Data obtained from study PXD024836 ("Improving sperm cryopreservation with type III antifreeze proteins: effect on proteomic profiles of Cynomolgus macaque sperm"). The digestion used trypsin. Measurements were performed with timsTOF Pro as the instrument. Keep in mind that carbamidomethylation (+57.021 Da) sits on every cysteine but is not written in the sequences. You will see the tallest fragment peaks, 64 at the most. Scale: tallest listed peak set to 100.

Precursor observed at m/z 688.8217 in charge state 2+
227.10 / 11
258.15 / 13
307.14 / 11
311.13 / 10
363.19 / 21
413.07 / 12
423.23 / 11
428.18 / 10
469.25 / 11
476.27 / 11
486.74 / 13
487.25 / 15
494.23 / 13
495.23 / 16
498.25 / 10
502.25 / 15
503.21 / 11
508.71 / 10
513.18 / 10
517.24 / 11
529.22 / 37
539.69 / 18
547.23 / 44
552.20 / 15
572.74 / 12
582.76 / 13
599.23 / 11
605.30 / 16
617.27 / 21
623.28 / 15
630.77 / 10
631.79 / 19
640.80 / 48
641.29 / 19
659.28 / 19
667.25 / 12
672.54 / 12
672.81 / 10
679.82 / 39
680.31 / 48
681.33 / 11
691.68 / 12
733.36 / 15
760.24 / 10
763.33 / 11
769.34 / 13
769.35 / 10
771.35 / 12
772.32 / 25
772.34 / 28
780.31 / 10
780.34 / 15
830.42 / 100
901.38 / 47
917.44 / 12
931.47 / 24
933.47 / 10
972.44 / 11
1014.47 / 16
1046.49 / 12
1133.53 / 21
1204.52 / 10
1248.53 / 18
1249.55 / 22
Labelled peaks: 363.19 (y3), 476.27 (y4), 605.30 (y5), 733.36 (y6), 830.42 (y7), 931.47 (y8), 1046.49 (y9), 1133.53 (y10), 1248.53 (y11), 547.23 (b5), 772.34 (b7), 901.38 (b8), 1014.47 (b9), 258.15 (y2-18), 227.10 (b2-17), 428.18 (b4-18), 529.22 (b5-18), 679.82 (precursor-18^2), 680.31 (precursor-17^2)
Best hit: KDSDTPQELSEK, 99%
PTMs: none
Elemental formula: C56H93N15O25
Explained intensity: 46%
Backbone bonds with an ion: 9 of 11
Observed mass: 1375.629 Da
Order not fixed by the main ion series: S10-K12